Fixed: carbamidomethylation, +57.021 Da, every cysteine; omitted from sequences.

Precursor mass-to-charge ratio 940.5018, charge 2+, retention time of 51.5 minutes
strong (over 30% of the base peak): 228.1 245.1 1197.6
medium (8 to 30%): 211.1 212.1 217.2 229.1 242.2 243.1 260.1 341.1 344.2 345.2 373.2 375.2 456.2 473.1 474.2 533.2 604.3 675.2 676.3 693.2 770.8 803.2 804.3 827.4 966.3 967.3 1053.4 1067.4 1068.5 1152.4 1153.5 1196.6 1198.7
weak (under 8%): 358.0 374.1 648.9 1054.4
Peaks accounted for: 211.1: b2-NH3, 228.1: b2, 245.1: y2-NH3, 341.1: b3, 358.0: y3-NH3, 375.2: y3, 533.2: y5, 604.3: y6, 675.2: y7, 803.2: y8, 804.3: y8+i, 966.3: y9, 1067.4: y10, 1196.6: y11
First choice: VQLPFVETYQAAGTLSR, confident, 99%
Mods: none | Molecular formula: C85H134N22O26 | Mass error: +2.7 ppm | Protein: Acetolactate synthase (alsS, Q04789) | Residues: 237-253 | Taxon: Bacillus subtilis | Observed mass: 1878.989 Da

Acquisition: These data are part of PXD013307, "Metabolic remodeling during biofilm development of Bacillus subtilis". Sampled organism(s): Bacillus subtilis subsp. subtilis NCIB 3610 = ATCC 6051 = DSM 10. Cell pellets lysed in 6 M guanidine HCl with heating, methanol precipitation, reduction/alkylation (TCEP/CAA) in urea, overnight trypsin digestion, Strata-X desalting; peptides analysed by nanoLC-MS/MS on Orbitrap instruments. The sample: strain: NCIB 3610; material: pellicle biofilm cells; time: 28 h. Digestion: trypsin. Fragmentation | HCD. Low-resolution MS/MS; allow 0.5 m/z on fragment masses.